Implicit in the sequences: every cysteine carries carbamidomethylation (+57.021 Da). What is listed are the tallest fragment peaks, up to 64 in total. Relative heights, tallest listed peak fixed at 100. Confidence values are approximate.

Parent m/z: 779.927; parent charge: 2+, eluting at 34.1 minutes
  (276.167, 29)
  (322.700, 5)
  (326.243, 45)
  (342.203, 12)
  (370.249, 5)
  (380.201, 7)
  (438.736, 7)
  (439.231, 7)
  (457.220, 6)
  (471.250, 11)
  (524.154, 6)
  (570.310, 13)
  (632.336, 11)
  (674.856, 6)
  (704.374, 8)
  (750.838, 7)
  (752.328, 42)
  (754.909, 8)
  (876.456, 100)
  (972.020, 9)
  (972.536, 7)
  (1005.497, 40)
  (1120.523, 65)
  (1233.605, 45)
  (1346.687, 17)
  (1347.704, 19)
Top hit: VLLLDEPFGALDTR (confidence 99%)
Mods: none
Monoisotopic mass: 1557.8403 Da
Explained intensity: 69%
Bonds covered: 7 of 13
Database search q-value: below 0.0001
Neutral mass: 1557.839 Da
Fragment matches: 276.17 y2, 326.24 b3, 342.20 internal LLD, 438.74 y8(2+), 632.34 y6, 876.46 y8, 1005.50 y9, 1120.52 y10, 1233.61 y11, 1346.69 y12

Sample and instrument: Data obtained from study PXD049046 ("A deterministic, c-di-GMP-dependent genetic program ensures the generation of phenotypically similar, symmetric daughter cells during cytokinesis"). The biological material was derived from Myxococcus xanthus. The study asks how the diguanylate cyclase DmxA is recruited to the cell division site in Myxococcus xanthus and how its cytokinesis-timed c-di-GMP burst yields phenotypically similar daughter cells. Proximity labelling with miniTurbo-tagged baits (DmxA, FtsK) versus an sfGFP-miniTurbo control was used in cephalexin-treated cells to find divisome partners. Peptides were generated by digestion with trypsin. MS/MS on Orbitrap Exploris 480, fragmentation by HCD.